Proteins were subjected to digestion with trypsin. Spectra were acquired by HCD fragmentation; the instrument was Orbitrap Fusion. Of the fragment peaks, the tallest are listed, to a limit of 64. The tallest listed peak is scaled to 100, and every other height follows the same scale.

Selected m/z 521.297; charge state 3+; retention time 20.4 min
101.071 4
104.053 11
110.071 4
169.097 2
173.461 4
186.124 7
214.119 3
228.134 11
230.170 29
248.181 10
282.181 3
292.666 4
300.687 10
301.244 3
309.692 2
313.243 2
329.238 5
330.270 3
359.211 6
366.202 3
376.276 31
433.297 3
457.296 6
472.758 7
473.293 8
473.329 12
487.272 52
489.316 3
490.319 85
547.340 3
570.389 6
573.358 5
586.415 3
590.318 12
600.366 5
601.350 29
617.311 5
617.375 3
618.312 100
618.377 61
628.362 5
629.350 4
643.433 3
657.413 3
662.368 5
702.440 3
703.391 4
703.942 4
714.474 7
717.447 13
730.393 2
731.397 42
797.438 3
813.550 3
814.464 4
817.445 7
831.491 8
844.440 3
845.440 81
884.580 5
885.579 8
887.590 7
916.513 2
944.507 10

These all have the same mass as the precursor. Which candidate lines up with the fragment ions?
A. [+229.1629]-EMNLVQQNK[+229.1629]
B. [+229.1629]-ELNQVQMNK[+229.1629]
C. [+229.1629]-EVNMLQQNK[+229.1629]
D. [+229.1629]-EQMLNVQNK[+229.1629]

Candidate D.

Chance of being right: 99%
Peak identities:
101.071 → immonium Q
104.053 → immonium M
186.124 → int NV-CO
214.119 → int NV
228.134 → int LN
230.170 → whole tag
309.692 → y3++
359.211 → b1
376.276 → y1
473.293 → y2-NH3
487.272 → b2
490.319 → y2
590.318 → a3
600.366 → y3-H2O
601.350 → y3-NH3
618.312 → b3
618.377 → y3
717.447 → y4
731.397 → b4
814.464 → y5-NH3
817.445 → a5
831.491 → y5
845.440 → b5
916.513 → a6
944.507 → b6